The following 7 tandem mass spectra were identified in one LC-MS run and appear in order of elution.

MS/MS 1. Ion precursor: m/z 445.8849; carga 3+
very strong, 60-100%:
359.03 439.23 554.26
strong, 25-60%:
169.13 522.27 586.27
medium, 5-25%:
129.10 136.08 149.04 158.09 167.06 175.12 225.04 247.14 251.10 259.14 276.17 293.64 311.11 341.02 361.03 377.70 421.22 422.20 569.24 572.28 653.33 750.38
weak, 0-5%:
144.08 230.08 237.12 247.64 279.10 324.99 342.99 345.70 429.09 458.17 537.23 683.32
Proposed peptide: KFYM[Oxidation]PVDYTR
Certainty: confident, 99%
Formula: C62H90N14O17S
Share of listed intensity explained: 55%
Backbone bonds with an ion: 6 of 9
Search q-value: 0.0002
Stretches of unproven order: K1-F2, D7-T9
Assigned peaks:
175.12: y1 +R
554.26: y4 +DYT
653.33: y5 +V
750.38: y6 +P
276.17: b2 +KF
439.23: b3 +Y
586.27: b4 +M[Oxidation]
293.64: b4^2
683.32: b5 +P
158.09: y1-NH3
537.23: y4-NH3
421.22: b3-H2O
422.20: b3-NH3
522.27: b4-CH4SO
569.24: b4-NH3
251.10: internal-DY-CO
279.10: internal-DY
311.11: internal-YM[Oxidation]
458.17: internal-FYM[Oxidation]
136.08: immonium Y

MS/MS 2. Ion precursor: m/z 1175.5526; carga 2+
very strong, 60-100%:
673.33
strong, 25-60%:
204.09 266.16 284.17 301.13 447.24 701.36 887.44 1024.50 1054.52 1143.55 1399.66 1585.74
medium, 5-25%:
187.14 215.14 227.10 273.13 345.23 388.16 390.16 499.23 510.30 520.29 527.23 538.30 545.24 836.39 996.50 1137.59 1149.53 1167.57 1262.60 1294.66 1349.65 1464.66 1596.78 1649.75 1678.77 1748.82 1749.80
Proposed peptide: TIVSHYWHLM[Oxidation]ETYPEYHK
Certainty: confident, 99%
Formula: C110H152N26O30S
Share of listed intensity explained: 79%
Backbone bonds with an ion: 10 of 17
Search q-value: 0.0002
From protein: Larval serum protein 2 (Lsp2, Q24388)
Stretches of unproven order: T1-I2, V3-H5, M10-T12, P14-E15, H17-K18
Assigned peaks:
284.17: y2 +HK
447.24: y3 +Y
673.33: y5 +PE
836.39: y6 +Y
1649.75: y12
215.14: b2 +TI
538.30: b5 +VSH
701.36: b6 +Y
887.44: b7 +W
1024.50: b8 +H
1137.59: b9 +L
266.16: y2-H2O
1149.53: y9-CH4SO
1262.60: y10-CH4SO
1399.66: y11-CH4SO
1585.74: y12-CH4SO
1748.82: y13-CH4SO
520.29: b5-H2O
187.14: a2
510.30: a5
996.50: a8
1143.55: parent-CH4SO^2
227.10: internal-PE
273.13: internal-HY-CO
301.13: internal-HY
388.16: internal-SHY
390.16: internal-YPE
527.23: internal-HLM[Oxidation]E

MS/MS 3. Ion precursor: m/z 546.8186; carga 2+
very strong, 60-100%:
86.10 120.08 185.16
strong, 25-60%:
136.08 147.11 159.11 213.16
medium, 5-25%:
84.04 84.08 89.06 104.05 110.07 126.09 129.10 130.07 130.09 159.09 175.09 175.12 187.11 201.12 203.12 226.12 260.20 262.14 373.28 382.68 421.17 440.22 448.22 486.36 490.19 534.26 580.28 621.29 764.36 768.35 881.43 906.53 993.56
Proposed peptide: VSGTFDIILK
Certainty: confident, 99%
Formula: C51H85N11O15
Share of listed intensity explained: 54%
Backbone bonds with an ion: 6 of 9
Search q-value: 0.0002
From protein: Hemolectin (Hml, Q9U5D0)
Stretches of unproven order: G3-D6
Assigned peaks:
147.11: y1 +K
260.20: y2 +L
373.28: y3 +I
486.36: y4 +I
906.53: y8
993.56: y9 +S
187.11: b2 +VS
129.10: y1-H2O
130.09: y1-NH3
226.12: b3-H2O
159.11: a2
421.17: internal-GTFD
84.08: immonium K-NH3
86.10: immonium L/I
120.08: immonium F

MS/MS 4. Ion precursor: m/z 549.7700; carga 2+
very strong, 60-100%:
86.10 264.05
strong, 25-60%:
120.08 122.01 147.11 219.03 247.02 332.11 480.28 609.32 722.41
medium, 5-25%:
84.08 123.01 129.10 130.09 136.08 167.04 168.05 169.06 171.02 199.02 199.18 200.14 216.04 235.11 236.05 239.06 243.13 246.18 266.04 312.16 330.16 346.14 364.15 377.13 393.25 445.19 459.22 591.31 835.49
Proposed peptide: C[+45.9877]NILESFVK
Certainty: fairly confident, 90%
From protein: Hemolectin (Hml, Q9U5D0)
Assigned peaks:
147.11: y1 +K
246.18: y2 +V
393.25: y3 +F
480.28: y4 +S
609.32: y5 +E
722.41: y6 +L
835.49: y7 +I
264.05: b2 +C[+45.9877]N
377.13: b3 +I
129.10: y1-H2O
130.09: y1-NH3
591.31: y5-H2O
247.02: b2-NH3
122.01: a1
236.05: a2
235.11: internal-SF
243.13: internal-LE
312.16: internal-LES-H2O
330.16: internal-LES
346.14: internal-ESF-H2O
364.15: internal-ESF
84.08: immonium K-NH3
86.10: immonium L/I
120.08: immonium F
123.01: a1 iso1

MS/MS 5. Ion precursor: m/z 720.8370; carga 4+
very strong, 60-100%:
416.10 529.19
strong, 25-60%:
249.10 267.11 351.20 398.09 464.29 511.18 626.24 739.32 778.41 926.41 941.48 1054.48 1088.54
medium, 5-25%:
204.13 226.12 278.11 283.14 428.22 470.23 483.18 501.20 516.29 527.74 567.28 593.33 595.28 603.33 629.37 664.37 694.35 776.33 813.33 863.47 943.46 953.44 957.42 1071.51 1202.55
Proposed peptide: EHC[+45.9877]IPLPPEKDPC[+45.9877]LQFYNAELFGK
Certainty: fairly confident, 90%
From protein: Hemolectin (Hml, Q9U5D0)
Assigned peaks:
204.13: y2 +GK
351.20: y3 +F
464.29: y4 +L
593.33: y5 +E
664.37: y6 +A
778.41: y7 +N
941.48: y8 +Y
1088.54: y9 +F
1071.51: y18^2
267.11: b2 +EH
416.10: b3 +C[+45.9877]
529.19: b4 +I
626.24: b5 +P
739.32: b6 +L
776.33: b13^2
249.10: b2-H2O
398.09: b3-H2O
511.18: b4-H2O
501.20: a4
278.11: internal-YN
428.22: internal-NAEL
470.23: internal-PEKD
567.28: internal-PPEKD

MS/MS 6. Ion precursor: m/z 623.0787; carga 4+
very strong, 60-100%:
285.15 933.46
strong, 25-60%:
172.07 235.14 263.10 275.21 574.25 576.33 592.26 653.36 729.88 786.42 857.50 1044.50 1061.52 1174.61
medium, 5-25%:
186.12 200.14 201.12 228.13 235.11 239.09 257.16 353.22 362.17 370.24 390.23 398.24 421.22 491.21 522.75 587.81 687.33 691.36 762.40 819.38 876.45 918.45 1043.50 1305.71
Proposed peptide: FDVETINVLGNIIQGNADSVDKK
Certainty: confident, 99%
Formula: C108H177N29O38
Share of listed intensity explained: 78%
Backbone bonds with an ion: 16 of 22
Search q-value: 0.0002
From protein: Larval serum protein 2 (Lsp2, Q24388)
Stretches of unproven order: F1-D2, I6-N7, G10-I12, S19-V20
Assigned peaks:
275.21: y2 +KK
390.23: y3 +D
576.33: y5 +SV
691.36: y6 +D
762.40: y7 +A
876.45: y8 +N
933.46: y9 +G
1061.52: y10 +Q
1174.61: y11 +I
587.81: y11^2
729.88: y14^2 +GNI
786.42: y15^2 +L
263.10: b2 +FD
362.17: b3 +V
491.21: b4 +E
592.26: b5 +T
819.38: b7 +IN
918.45: b8 +V
1043.50: y10-H2O
1044.50: y10-NH3
522.75: y10-NH3^2
574.25: b5-H2O
687.33: b6-H2O
235.11: a2
172.07: internal-GN
200.14: internal-IN-CO
228.13: internal-IN
285.15: internal-LGN
398.24: internal-LGNI

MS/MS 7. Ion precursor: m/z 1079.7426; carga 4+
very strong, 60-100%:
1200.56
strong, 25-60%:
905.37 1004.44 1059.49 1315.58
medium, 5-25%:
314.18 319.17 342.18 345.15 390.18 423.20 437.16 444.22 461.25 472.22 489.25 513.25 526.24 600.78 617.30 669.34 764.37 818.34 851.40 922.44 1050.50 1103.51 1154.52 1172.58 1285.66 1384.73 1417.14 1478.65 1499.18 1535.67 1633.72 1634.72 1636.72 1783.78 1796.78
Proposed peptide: GGQVFQFFYM[+15.9949]VYPYHQPEVAQFTGYDPVVSC[+45.9877]GVGHGSR
Certainty: fairly confident, 90%
From protein: Larval serum protein 2 (Lsp2, Q24388)
Assigned peaks:
319.17: y3 +GSR
513.25: y5 +GH
669.34: y7 +GV
818.34: y8 +C[+45.9877]
905.37: y9 +S
1004.44: y10 +V
1103.51: y11 +V
1200.56: y12 +P
600.78: y12^2
1315.58: y13 +D
1478.65: y14 +Y
1535.67: y15 +G
1636.72: y16 +T
1783.78: y17 +F
1154.52: y22^2
1417.14: y26^2
342.18: b4
489.25: b5 +F
617.30: b6 +Q
764.37: b7 +F
472.22: b5-NH3
314.18: a4
461.25: a5
423.20: internal-FQF
437.16: internal-TGYD
526.24: internal-PYHQ

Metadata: organism=Drosophila melanogaster. Larval hemolymph was collected; biotinylated proteins were captured on NeutrAvidin beads, trypsin-digested and desalted on SDB tips. Peptides ran on EASY-nLC 1200 with a C18 nano column and Q Exactive in data-dependent mode, with label-free quantification. Protease used: trypsin. The measurements used Q Exactive as the mass spectrometer and HCD for fragmentation.